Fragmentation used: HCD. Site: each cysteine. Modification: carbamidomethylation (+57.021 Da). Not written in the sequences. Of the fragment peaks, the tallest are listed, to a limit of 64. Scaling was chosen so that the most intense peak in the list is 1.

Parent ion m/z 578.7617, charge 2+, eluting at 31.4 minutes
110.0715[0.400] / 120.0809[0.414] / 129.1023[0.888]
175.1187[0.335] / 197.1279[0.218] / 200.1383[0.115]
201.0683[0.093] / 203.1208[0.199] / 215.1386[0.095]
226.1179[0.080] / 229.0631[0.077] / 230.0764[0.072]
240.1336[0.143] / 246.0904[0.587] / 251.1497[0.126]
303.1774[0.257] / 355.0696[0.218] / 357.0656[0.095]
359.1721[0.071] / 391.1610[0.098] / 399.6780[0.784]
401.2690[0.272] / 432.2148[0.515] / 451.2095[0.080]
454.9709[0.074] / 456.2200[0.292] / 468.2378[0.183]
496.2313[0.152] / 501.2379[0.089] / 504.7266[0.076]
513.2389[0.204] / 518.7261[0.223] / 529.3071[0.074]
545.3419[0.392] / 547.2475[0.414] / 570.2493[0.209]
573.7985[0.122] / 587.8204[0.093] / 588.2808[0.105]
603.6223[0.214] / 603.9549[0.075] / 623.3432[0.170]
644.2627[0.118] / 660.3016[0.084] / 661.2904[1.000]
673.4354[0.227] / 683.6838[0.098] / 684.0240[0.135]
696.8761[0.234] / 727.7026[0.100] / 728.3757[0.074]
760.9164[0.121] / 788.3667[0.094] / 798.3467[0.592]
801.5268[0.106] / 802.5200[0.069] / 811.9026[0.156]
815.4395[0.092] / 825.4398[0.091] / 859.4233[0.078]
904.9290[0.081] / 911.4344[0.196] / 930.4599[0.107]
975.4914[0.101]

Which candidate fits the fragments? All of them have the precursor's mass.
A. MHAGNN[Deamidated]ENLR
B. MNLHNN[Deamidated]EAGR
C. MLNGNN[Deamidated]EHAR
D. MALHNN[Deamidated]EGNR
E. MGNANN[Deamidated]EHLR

Pick B, MNLHNN[Deamidated]EAGR.

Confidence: firm, 98%
Ions assigned:
| m/z | ion |
|---|---|
| 110.0715 | H immonium |
| 175.1187 | y1 |
| 229.0631 | b2-NH3 |
| 230.0764 | NN[Deamidated] internal |
| 246.0904 | b2 |
| 251.1497 | LH internal |
| 303.1774 | y3 |
| 359.1721 | b3 |
| 391.1610 | y7-NH3++ |
| 399.6780 | y7++ |
| 432.2148 | y4 |
| 456.2200 | y8++ |
| 468.2378 | a4 |
| 496.2313 | b4 |
| 504.7266 | y9-NH3++ |
| 513.2389 | y9++ |
| 547.2475 | y5 |
| 570.2493 | parent-NH3++ |
| 644.2627 | y6-NH3 |
| 661.2904 | y6 |
| 798.3467 | y7 |
| 911.4344 | y8 |